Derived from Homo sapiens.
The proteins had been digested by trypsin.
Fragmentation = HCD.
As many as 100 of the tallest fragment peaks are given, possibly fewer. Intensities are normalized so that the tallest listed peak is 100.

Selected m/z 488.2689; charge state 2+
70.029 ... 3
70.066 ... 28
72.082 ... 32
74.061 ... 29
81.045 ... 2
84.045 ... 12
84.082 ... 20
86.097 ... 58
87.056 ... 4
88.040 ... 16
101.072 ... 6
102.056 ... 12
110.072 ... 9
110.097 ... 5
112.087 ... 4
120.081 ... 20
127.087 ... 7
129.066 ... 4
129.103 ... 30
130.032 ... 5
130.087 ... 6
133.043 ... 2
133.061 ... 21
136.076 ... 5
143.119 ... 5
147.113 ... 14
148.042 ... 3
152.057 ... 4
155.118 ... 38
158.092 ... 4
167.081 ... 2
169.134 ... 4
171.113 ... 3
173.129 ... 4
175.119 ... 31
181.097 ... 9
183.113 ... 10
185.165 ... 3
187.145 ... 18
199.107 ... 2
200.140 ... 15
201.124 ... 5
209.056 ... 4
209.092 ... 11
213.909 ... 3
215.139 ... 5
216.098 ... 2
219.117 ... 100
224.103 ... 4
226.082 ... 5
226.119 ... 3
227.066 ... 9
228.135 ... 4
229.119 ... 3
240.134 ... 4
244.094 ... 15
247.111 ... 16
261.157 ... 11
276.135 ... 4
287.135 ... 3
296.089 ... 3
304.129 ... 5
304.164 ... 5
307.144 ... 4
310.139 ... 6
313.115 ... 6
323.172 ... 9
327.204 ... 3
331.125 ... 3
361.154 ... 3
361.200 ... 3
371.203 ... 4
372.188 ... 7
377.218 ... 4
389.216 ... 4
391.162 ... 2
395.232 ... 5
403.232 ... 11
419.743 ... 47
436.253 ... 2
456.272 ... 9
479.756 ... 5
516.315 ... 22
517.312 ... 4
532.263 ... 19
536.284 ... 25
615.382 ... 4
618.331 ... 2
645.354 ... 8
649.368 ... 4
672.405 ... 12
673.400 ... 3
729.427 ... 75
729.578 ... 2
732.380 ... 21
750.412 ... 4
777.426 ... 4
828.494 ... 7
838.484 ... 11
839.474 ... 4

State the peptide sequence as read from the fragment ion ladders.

The precursor, m/z 488.2689 with charge state 2+, has neutral mass 974.523 Da.

We read the y series from the C-terminus, starting from water plus a proton (19.018):
y1 175.119: +156.101 = R
y2 304.164: +129.045 = E
y3 403.232: +99.068 = V
y4 516.315: +113.083 = L/I
y5 615.382: +99.067 = V
y6 672.405: +57.023 = G
y7 729.427: +57.022 = G
y8 828.494: +99.067 = V
What remains between the final y ion and the whole peptide (MH+)? 147.04 = M(+15.99)

b series from the N-terminal end, starting value H+ (1.007):
b2 247.111: +246.104 = maybe M(+15.99) + V; order not shown
b ion 361.154: +114.043 = a gap consistent with N, or G + G

This spectrum was matched to M(ox)VGGVLVER, which has a computed mass of 974.522 Da. The mass differences alone cannot distinguish L from I.

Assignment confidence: very high
Interpreted peaks:
ion	m/z
y(1)	175.119
y(2)	304.164
y(3)	403.232
y(4)	516.315
y(5)	615.382
y(6)	672.405
y(7)	729.427
y(8)	828.494
b(2)	247.111
b(4)	361.154
y(1)-NH3	158.092
y(2)-NH3	287.135
b(2)-CH4SO	183.113
b(3)-CH4SO	240.134
a(2)	219.117
a(3)	276.135
prec-CH4SO(2+)	456.272
prec-NH3(2+)	479.756
internal-GGVL	327.204
V immonium	72.082
E-H2O immonium	84.045
L/I immonium	86.097
E immonium	102.056
R-NH3 immonium	112.087